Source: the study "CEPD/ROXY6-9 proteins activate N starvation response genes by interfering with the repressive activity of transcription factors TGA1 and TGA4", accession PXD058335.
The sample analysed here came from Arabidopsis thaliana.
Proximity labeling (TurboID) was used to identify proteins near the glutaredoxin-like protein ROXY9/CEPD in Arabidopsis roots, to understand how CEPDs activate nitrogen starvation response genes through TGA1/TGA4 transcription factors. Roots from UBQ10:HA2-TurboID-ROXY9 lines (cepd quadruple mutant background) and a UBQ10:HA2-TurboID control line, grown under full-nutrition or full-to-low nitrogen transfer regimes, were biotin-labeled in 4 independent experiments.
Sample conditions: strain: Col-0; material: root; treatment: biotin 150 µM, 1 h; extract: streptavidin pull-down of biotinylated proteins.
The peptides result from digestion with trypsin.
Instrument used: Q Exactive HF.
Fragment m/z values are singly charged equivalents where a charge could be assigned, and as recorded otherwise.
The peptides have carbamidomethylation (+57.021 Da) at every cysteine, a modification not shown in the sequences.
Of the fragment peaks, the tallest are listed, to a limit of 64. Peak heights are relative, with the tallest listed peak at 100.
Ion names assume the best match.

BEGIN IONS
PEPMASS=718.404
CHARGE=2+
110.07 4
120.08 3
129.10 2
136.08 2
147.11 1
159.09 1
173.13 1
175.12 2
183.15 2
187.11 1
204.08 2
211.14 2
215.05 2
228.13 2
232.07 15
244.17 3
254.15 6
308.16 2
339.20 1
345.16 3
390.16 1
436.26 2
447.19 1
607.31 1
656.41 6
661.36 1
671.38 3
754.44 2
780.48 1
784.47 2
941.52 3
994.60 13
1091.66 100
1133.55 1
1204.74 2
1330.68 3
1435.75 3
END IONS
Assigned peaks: y1 at 175.12; int(LP-CO) at 183.15; a2 at 204.08; int(LP) at 211.14; b2 at 232.07; int(PLQ) at 339.20; b3 at 345.16; int(PPLQ) at 436.26; y6 at 656.41; y7 at 784.47; y9 at 994.60; y10 at 1091.66; y11 at 1204.74
Peptide call: ACLPPLQPLAISR
Probability correct: 99%
Calculated monoisotopic mass: 1434.8017 Da; Bonds covered: 6 of 12; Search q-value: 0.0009; Order not shown by the fragments: A1-C2, P5-L6, P8-S12